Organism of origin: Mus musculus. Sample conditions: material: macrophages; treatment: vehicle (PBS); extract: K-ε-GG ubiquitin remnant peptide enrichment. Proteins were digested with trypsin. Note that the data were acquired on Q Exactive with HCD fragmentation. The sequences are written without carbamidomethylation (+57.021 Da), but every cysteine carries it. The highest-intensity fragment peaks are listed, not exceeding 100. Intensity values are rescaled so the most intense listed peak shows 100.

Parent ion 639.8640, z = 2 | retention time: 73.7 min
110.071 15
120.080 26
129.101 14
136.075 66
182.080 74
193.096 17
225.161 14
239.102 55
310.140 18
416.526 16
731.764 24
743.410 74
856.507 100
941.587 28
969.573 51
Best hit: RPYGVGLLIAGY - strong, 90%
Modified residues: none | Molecular formula: C61H95N15O15 | Precursor mass error: +0.2 ppm | Organism: Mus musculus | Termini: one end was not made by the enzyme | Residues the ladder does not order: R1-L7
Identified fragments:
mz,ion
136.075,Y immonium
182.080,y1
239.102,y2
310.140,y3
743.410,b7
856.507,b8
941.587,a9
969.573,b9